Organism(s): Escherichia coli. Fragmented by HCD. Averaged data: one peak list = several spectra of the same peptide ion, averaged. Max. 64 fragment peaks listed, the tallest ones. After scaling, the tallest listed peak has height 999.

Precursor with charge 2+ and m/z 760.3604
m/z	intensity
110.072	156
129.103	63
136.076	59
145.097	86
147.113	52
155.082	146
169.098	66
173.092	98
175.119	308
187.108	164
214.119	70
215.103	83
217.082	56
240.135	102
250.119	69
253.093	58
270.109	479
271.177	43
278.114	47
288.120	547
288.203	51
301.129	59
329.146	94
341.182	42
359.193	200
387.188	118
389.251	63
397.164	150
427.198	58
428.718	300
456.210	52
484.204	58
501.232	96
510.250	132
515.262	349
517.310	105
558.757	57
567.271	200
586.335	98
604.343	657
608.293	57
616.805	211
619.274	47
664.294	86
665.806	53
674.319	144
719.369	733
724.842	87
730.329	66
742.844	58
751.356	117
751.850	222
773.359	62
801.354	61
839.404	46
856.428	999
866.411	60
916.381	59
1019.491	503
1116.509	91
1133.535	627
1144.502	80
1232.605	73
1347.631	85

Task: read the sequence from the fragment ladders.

Since the precursor at m/z 760.3604 has charge 2+, its neutral mass is 1518.706 Da.

From the C-terminus, the y series, with water plus one proton (19.018) as its origin:
y1 175.119: +156.101 = R
y2 288.203: +113.084 = L/I
y3 389.251: +101.048 = T
y? 517.310: +128.059 = perhaps Q, or A + G (order unknown)
y? 604.343: +87.033 = S
y? 719.369: +115.026 = D
y? 856.428: +137.059 = H
y? 1019.491: +163.063 = Y
y? 1133.535: +114.044 = N
y? 1232.605: +99.070 = V
y? 1347.631: +115.026 = D
What is left from the last y ion to MH+: 172.08 = perhaps A + T (order unknown)

b ladder (N-terminus first), start = proton (1.007):
b2 173.092: +172.085 = perhaps A + T (order unknown)
b3 288.120: +115.028 = D
b4 387.188: +99.068 = V
b5 501.232: +114.044 = N
b6 664.294: +163.062 = Y
b7 801.354: +137.060 = H
b8 916.381: +115.027 = D

That gives <gap 172.085>DVNYHDS<gap 128.059>TLR; these steps do not settle the rest. Read L as L or I.

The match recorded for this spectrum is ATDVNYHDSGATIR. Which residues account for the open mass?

AT weighs 172.085, for the gap of 172.085.
GA weighs 128.059, for the gap of 128.059.
Total: 1518.706 Da calculated, 1518.706 Da from the precursor.

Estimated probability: 0.99
Ion assignments: imm. H (110.072) | imm. Y (136.076) | a2+ (145.097) | b2-H2O+ (155.082) | b2+ (173.092) | y1+ (175.119) | DV-CO internal (187.108) | VN internal (214.119) | DV internal (215.103) | TD internal (217.082) | NY-CO internal (250.119) | HD internal (253.093) | b3-H2O+ (270.109) | y2-NH3+ (271.177) | NY internal (278.114) | b3+ (288.120) | y2+ (288.203) | YH internal (301.129) | DVN internal (329.146) | a4+ (359.193) | b4+ (387.188) | y3+ (389.251) | y8++ (428.718) | b5-NH3+ (484.204) | b5+ (501.232) | y9++ (510.250) | y5+ (517.310) | y10-NH3++ (558.757) | y10++ (567.271) | y6-H2O+ (586.335) | y6+ (604.343) | y11-NH3++ (608.293) | y11++ (616.805) | b6+ (664.294) | y12-NH3++ (665.806) | y12++ (674.319) | y7+ (719.369) | y13++ (724.842) | parent-H2O++ (751.356) | parent-NH3++ (751.850) | a7+ (773.359) | b7+ (801.354) | y8-NH3+ (839.404) | y8+ (856.428) | b8+ (916.381) | y9+ (1019.491) | y10-NH3+ (1116.509) | y10+ (1133.535) | y11+ (1232.605) | y12+ (1347.631)